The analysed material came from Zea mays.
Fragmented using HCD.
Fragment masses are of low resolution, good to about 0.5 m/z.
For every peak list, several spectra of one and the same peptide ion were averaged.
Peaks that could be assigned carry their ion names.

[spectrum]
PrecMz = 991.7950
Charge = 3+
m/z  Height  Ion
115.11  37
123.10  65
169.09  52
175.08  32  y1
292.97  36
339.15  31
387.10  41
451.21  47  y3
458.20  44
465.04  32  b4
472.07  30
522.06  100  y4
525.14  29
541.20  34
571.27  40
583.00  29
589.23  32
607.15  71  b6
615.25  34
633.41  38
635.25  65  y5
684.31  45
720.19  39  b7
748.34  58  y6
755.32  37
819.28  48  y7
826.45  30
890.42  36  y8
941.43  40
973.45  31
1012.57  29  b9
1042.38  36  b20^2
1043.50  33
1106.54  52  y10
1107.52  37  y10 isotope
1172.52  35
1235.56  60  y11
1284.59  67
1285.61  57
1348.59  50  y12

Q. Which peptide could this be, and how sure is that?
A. SDDM[Oxidation]AALYESLAADGVLETDAALLAEM[Oxidation]R, probability 0.99

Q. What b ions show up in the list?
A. b4, b6, b7, b9 and b20.

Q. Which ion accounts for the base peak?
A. You are looking at y4 at m/z 522.06, which corresponds to the last 4 residues (AEMR), charge 1+.

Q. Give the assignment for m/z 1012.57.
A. The peak at m/z 1012.57 belongs to b9, i.e. the first 9 residues (SDDMAALYE), charge 1+.